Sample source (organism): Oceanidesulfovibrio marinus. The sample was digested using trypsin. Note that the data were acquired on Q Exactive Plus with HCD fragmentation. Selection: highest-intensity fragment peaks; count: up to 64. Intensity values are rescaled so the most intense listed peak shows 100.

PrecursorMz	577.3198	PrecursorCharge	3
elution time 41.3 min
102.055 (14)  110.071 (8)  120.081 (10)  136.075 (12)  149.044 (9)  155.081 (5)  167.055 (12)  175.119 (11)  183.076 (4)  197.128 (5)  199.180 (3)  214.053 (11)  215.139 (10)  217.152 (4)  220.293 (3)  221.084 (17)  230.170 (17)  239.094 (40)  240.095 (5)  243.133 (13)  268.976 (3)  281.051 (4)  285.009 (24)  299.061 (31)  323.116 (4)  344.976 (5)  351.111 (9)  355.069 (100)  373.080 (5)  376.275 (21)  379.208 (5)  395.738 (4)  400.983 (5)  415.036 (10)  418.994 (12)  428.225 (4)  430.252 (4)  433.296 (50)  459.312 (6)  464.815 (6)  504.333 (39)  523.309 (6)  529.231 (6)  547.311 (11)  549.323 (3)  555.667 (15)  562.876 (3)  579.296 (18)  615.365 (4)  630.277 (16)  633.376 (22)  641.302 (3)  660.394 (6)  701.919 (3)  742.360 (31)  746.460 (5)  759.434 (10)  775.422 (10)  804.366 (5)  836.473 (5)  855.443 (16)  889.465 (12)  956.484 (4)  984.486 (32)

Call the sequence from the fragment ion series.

The neutral mass of the precursor (m/z 577.3198, 3+) is 1728.938 Da.

With water plus a proton (19.018) as the starting point, the y ladder from the C-terminus reads:
y1 376.275: +357.257 = K(+229.16)
y2 433.296: +57.021 = G
y3 504.333: +71.037 = A
y4 633.376: +129.043 = E
y5 746.460: +113.084 = L/I
The gap from the last y ion to the whole peptide (MH+) is 983.48, which corresponds to a gap, left open

For the b series, read from the N-terminus and start from a proton (1.007):
b(n) 579.296: +578.289 = possibly W + Y, after taking off the terminal +229.16 (order not shown)
b(n) 742.360: +163.064 = Y
b(n) 855.443: +113.083 = L/I
b(n) 984.486: +129.043 = E

Combined: [578.289]YLELEAGK[+229.1629]. These steps give only the mass of each gap. Leu and Ile weigh the same, so both are written L.

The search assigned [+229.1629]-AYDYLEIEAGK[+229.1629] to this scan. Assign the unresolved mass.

578.289: [+229.1629]-AYD, 578.290 by calculation
The whole peptide comes to 1728.934 Da, against 1728.938 measured.

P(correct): 0.99
Annotation: 376.275 is y1, 433.296 is y2, 217.152 is y2^2, 504.333 is y3, 633.376 is y4, 746.460 is y5, 579.296 is b3, 742.360 is b4, 855.443 is b5, 984.486 is b6, 615.365 is y4-H2O, 956.484 is a6, 102.055 is immonium E, 136.075 is immonium Y, 230.170 is cleaved tag